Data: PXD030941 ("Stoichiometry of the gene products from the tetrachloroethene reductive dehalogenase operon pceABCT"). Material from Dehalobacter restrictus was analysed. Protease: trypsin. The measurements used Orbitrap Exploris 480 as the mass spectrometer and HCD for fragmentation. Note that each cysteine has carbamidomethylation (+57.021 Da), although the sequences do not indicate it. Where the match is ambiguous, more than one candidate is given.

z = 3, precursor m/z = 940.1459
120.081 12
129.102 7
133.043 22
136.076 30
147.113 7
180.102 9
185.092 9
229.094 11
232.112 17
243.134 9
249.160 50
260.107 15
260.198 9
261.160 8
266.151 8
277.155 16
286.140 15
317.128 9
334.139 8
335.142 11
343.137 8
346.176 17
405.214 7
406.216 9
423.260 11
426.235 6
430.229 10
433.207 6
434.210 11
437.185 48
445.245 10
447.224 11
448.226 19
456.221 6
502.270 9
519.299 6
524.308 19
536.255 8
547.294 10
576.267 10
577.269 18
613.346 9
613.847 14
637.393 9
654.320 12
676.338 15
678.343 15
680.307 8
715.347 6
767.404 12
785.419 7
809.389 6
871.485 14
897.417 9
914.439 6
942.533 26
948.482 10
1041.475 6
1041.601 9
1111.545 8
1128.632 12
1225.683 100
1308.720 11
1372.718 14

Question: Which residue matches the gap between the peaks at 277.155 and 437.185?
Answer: The peaks are 160.030 apart, matching cysteine (C) with carbamidomethylation with residue mass 160.031.

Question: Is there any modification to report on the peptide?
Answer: Yep: oxidation on M14.

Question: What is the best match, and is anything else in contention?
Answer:
1) YICVGSPTLNNNLM[Oxidation]PSVASFLTYLK 0.99

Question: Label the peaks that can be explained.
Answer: 147.113 -> y1 +K | 260.198 -> y2 +L | 423.260 -> y3 +Y | 524.308 -> y4 +T | 637.393 -> y5 +L | 871.485 -> y7 +SF | 942.533 -> y8 +A | 1041.601 -> y9 +V | 1128.632 -> y10 +S | 1225.683 -> y11 +P | 613.346 -> y11++ | 1372.718 -> y12 +M[Oxidation] | 277.155 -> b2 +YI | 437.185 -> b3 +C | 536.255 -> b4 +V | 680.307 -> b6 +GS | 129.102 -> y1-H2O | 1308.720 -> y12-CH4SO | 678.343 -> y12-NH3++ | 249.160 -> a2 | 185.092 -> int SP | 229.094 -> int NN | 232.112 -> int CV-CO | 260.107 -> int CV | 261.160 -> int FL | 286.140 -> int SPT | 317.128 -> int CVG | 343.137 -> int NNN | 405.214 -> int VASF | 426.235 -> int PTLN | 456.221 -> int LNNN | 654.320 -> int PTLNNN | 120.081 -> imm(F) | 133.043 -> imm(C(cam)) | 136.076 -> imm(Y)

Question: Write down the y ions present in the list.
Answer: y1, y2, y3, y4, y5, y7, y8, y9, y10, y11 and y12.

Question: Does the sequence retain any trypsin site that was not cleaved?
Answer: There are none.

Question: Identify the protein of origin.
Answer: MBL fold metallo-hydrolase (GQ588_04805, A0A857DI53), residues 303 to 327.